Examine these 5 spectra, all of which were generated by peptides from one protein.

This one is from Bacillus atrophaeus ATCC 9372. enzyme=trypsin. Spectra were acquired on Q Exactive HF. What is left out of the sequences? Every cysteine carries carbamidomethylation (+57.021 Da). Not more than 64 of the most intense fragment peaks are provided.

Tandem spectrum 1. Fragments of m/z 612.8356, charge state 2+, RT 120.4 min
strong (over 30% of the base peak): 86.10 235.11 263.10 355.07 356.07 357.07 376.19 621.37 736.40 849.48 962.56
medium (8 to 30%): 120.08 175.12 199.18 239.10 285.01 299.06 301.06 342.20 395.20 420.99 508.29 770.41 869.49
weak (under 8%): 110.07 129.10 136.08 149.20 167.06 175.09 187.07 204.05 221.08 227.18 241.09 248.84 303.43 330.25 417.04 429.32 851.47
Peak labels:
y1 +R	175.12
y3 +GY	395.20
y4 +I	508.29
y5 +L	621.37
y6 +D	736.40
y7 +I	849.48
y8 +L	962.56
b2 +DF	263.10
b3 +L	376.19
a2	235.11
internal-LI-28	199.18
internal-LI	227.18
internal-LID	342.20
immonium L/I	86.10
immonium F	120.08
immonium Y	136.08
Rank 1: DFLIDLIGYR [secure, 99%]

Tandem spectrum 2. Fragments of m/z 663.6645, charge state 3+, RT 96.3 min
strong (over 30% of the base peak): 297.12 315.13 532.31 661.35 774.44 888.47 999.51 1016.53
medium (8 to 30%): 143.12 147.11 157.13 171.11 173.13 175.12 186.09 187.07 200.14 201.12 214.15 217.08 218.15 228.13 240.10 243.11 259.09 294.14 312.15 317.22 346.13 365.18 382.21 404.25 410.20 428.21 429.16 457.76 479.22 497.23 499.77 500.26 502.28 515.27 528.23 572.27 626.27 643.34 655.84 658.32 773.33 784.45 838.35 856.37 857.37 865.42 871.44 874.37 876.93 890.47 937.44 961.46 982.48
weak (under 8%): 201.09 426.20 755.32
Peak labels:
y1 +K	147.11
y2 +A	218.15
y3 +V	317.22
y4 +S	404.25
y5 +Q	532.31
y6 +E	661.35
y7 +I	774.44
y8 +N	888.47
y9 +Q	1016.53
b2 +EG	187.07
b3 +Q	315.13
b4 +I	428.21
b7 +SEE	773.33
b8 +T	874.37
y2-18	200.14
y2-17	201.12
y6-18	643.34
y8-17	871.44
y9-17	999.51
y9-18^2	499.77
y9-17^2	500.26
b3-18	297.12
b4-18	410.20
b5-18	497.23
b6-18	626.27
b7-18	755.32
b8-18	856.37
internal-VA-28	143.12
internal-VA	171.11
internal-GQ	186.09
internal-SE	217.08
internal-VQ	228.13
internal-QN	243.11
internal-EE	259.09
internal-SEE	346.13
Rank 1: EGQISEETVQNIEQSVAK [secure, 99%]

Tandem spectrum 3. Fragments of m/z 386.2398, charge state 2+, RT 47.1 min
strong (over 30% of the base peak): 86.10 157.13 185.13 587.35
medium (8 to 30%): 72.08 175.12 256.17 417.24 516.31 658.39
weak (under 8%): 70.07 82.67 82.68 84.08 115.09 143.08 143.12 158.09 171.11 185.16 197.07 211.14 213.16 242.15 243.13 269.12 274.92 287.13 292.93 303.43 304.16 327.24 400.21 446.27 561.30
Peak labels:
y1 +R	175.12
y2 +E	304.16
y3 +L	417.24
y4 +V	516.31
y5 +A	587.35
y6 +A	658.39
b2 +LA	185.13
b3 +A	256.17
y1-17	158.09
y2-17	287.13
y3-17	400.21
a2	157.13
internal-AA-28	115.09
internal-AA	143.08
internal-AV-28	143.12
internal-AV	171.11
internal-VL-28	185.16
internal-VL	213.16
internal-AAV	242.15
internal-LE	243.13
immonium V	72.08
immonium L/I	86.10
Rank 1: LAAVLER [secure, 99%]

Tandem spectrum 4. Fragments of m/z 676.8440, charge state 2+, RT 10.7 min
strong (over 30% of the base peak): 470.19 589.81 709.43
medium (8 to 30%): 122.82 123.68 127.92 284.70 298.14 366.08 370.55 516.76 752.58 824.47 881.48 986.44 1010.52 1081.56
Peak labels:
y6	709.43
y7 +D	824.47
y8 +G	881.48
y9 +E	1010.52
y10 +A	1081.56
y11^2 +P	589.81
internal-PAE	298.14
internal-PAEGD	470.19
Rank 1: SSPAEGDPTVHKK [secure, 99%]

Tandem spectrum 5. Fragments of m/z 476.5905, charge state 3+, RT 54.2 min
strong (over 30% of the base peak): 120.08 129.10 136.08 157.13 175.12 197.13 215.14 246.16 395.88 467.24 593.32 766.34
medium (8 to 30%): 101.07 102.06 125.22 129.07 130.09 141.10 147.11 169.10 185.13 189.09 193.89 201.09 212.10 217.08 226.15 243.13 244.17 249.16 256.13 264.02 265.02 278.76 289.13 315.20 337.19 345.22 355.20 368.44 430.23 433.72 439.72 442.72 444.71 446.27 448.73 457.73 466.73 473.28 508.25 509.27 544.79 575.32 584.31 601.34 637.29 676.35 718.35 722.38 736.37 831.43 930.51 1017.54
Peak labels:
y1 +K	147.11
y2 +P	244.17
y3 +A	315.20
y4 +D	430.23
y6 +CK	718.35
y7 +I	831.43
y8 +V	930.51
y9 +S	1017.54
y9^2	509.27
y10^2 +A	544.79
y11^2 +P	593.32
y11^3	395.88
b2 +EI	243.13
y1-18	129.10
y1-17	130.09
y2-18	226.15
y11-18^2	584.31
a1	102.06
a2	215.14
internal-PAS	256.13
internal-PASV	355.20
Rank 1: EIPASVICKDAPK [secure, 99%]

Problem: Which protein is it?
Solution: 2-oxoglutarate dehydrogenase E1 component (sucA, A0ABM5LXN8).

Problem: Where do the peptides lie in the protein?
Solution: EIPASVICKDAPK (122-134), LAAVLER (188-194), DFLIDLIGYR (452-461), EGQISEETVQNIEQSVAK (499-516), SSPAEGDPTVHKK (918-930).

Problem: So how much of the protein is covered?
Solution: 61 out of 944 residues (6%).